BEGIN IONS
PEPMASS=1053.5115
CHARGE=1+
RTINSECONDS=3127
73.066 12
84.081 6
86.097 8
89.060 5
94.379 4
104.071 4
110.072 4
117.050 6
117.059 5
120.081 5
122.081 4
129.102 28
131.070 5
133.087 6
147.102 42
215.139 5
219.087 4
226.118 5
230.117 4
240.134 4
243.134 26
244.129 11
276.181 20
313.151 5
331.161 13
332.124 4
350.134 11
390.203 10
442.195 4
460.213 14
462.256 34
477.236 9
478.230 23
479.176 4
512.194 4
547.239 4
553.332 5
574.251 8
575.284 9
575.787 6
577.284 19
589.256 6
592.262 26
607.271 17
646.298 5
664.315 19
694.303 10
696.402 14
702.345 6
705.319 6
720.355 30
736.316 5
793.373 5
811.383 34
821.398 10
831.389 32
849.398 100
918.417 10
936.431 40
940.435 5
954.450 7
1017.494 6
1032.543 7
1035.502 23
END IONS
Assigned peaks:
ion	m/z
y4	462.26
y5 +D	577.28
y6 +S	664.32
y7 +F	811.38
y8 +E	940.44
b2 +IE	243.13
b3 +F	390.20
b4 +S	477.24
b5 +D	592.26
b6 +K	720.36
b7 +E	849.40
b8 +S	936.43
y6-18	646.30
y7-18	793.37
b5-18	574.25
b6-18	702.35
b7-18	831.39
b8-18	918.42
a2	215.14
parent-18	1035.50
int(DK)	244.13
int(SDK-18)	313.15
int(SDK)	331.16
int(FSD-18)	332.12
int(FSD)	350.13
int(FSDK)	478.23
int(EFSD)	479.18
Imm-K-17	84.08
Imm-L/I	86.10
Imm-F	120.08
Interpretation: IEFSDKESV - firm
Modified residues: none
Protein match: Polyadenylate-binding protein 2 (PABPN1, Q86U42)
Location: 218-226
Taxon: Homo sapiens
Neutral mass: 1052.504 Da
Residues whose order the peaks leave open: none

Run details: Species: Homo sapiens. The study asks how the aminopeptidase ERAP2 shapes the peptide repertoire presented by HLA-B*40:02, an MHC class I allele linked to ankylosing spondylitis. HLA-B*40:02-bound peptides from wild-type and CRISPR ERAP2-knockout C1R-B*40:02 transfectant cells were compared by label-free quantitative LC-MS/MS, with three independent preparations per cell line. The sample: strain: HMy2.C1R transfected with HLA-B*40:02; material: B lymphoblastoid cells; extract: HLA class I-bound peptides (W6/32 immunoaffinity, acid elution). No enzymatic digestion preceded the measurement of these peptides. Instrument: Q Exactive; fragmentation: HCD.